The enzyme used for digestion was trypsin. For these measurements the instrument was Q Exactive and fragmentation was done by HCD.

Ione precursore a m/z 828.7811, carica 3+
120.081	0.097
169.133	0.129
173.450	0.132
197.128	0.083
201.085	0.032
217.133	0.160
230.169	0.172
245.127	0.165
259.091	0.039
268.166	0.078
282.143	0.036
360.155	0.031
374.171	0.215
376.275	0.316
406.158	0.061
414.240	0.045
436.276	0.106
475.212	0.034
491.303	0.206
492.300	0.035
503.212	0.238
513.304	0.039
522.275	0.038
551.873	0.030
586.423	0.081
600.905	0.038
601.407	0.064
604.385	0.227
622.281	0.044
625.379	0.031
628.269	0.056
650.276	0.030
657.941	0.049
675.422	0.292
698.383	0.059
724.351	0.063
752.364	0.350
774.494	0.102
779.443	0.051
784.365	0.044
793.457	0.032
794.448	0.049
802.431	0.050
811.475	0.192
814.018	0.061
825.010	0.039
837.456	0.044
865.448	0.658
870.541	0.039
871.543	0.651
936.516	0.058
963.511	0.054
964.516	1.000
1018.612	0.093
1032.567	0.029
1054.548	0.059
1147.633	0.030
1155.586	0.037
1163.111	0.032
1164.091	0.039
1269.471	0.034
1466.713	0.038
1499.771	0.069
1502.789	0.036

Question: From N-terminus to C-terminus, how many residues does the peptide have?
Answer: Peptide length = 17 residues.

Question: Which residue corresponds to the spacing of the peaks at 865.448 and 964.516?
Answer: Difference 99.068, in line with valine (V) (residue mass 99.068).

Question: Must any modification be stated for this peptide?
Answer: Yes. What should be reported: a TMT 6/10/11-plex tag on the N-terminus and a TMT 6/10/11-plex tag on K17.

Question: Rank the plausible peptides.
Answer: [TMT6plex]-YETELVPFEEFPVALDK[TMT6plex] (confident)

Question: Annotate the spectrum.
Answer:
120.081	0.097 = imm(F)
169.133	0.129 = int. VP-CO
173.450	0.132 = unassigned
197.128	0.083 = int. VP
201.085	0.032 = unassigned
217.133	0.160 = int. PF-CO
230.169	0.172 = intact tag
245.127	0.165 = int. PF
259.091	0.039 = int. EE
268.166	0.078 = int. PVA
282.143	0.036 = unassigned
360.155	0.031 = unassigned
374.171	0.215 = int. PFE
376.275	0.316 = y_1
406.158	0.061 = int. FEE
414.240	0.045 = unassigned
436.276	0.106 = y_6^2
475.212	0.034 = unassigned
491.303	0.206 = y_2
492.300	0.035 = unassigned
503.212	0.238 = int. PFEE
513.304	0.039 = unassigned
522.275	0.038 = b_2
551.873	0.030 = unassigned
586.423	0.081 = unassigned
600.905	0.038 = unassigned
601.407	0.064 = unassigned
604.385	0.227 = y_3
622.281	0.044 = unassigned
625.379	0.031 = unassigned
628.269	0.056 = unassigned
650.276	0.030 = unassigned
657.941	0.049 = unassigned
675.422	0.292 = y_4
698.383	0.059 = unassigned
724.351	0.063 = unassigned
752.364	0.350 = b_4
774.494	0.102 = y_5
779.443	0.051 = unassigned
784.365	0.044 = unassigned
793.457	0.032 = unassigned
794.448	0.049 = unassigned
802.431	0.050 = unassigned
811.475	0.192 = unassigned
814.018	0.061 = unassigned
825.010	0.039 = unassigned
837.456	0.044 = a_5
865.448	0.658 = b_5
870.541	0.039 = unassigned
871.543	0.651 = y_6
936.516	0.058 = a_6
963.511	0.054 = unassigned
964.516	1.000 = b_6
1018.612	0.093 = y_7
1032.567	0.029 = unassigned
1054.548	0.059 = unassigned
1147.633	0.030 = unassigned
1155.586	0.037 = unassigned
1163.111	0.032 = unassigned
1164.091	0.039 = unassigned
1269.471	0.034 = unassigned
1466.713	0.038 = b_10
1499.771	0.069 = unassigned
1502.789	0.036 = unassigned

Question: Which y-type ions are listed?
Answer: y1, y2, y3, y4, y5, y6 and y7.

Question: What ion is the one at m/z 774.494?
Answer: m/z 774.494, ion y_5, the last 5 residues (VALDK), charge 1+.

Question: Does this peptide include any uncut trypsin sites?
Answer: Zero missed sites.